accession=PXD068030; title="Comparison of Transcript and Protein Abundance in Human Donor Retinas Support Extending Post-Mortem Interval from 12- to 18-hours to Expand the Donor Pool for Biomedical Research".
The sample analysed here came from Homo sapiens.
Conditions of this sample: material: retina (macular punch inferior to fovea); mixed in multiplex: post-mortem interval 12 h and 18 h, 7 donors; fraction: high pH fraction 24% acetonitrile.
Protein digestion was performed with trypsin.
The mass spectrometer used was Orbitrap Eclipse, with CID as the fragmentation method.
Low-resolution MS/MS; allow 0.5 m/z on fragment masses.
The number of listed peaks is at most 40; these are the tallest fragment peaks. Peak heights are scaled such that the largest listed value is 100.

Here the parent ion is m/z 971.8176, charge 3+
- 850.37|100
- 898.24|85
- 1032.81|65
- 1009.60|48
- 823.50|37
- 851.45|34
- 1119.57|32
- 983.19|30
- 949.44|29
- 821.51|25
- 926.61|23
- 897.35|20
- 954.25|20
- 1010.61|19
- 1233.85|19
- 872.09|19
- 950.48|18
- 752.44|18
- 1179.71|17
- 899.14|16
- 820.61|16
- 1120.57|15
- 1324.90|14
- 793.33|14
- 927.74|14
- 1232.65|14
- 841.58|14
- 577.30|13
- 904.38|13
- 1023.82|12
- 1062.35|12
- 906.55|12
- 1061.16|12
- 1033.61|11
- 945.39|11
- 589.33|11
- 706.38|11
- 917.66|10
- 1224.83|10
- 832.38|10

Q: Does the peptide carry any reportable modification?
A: Yes, specifically a TMTpro tag on the N-terminus and carbamidomethylation on C22.

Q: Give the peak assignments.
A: 577.30 (y4), 589.33 (b3), 706.38 (y5), 752.44 (b4), 793.33 (y6), 823.50 (b5), 832.38 (y7-H2O or b13-H2O^2+), 841.58 (b13^2+), 850.37 (y7), 851.45 (y7 iso1), 898.24 (b14^2+), 917.66 (b15-H2O^2+), 926.61 (b15^2+), 949.44 (y8), 950.48 (y8 iso1), 983.19 (b16^2+), 1009.60 (b6), 1010.61 (b6 iso1), 1032.81 (b17^2+), 1061.16 (b18^2+), 1119.57 (y10), 1120.57 (y10 iso1), 1179.71 (b8), 1224.83 (b21-H2O^2+), 1232.65 (y11), 1233.85 (b21^2+)

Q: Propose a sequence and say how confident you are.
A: (+304.21)-GQVYAWGLDSDGQLGLVGSEEC(+57.02)IR
Chance of being right: 99%

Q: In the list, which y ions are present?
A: y4, y5, y6, y7, y8, y10 and y11.

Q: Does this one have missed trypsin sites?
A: The peptide contains none.

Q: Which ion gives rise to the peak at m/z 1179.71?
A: At m/z 1179.71: b8, corresponding to the first 8 residues (GQVYAWGL), charge 1+.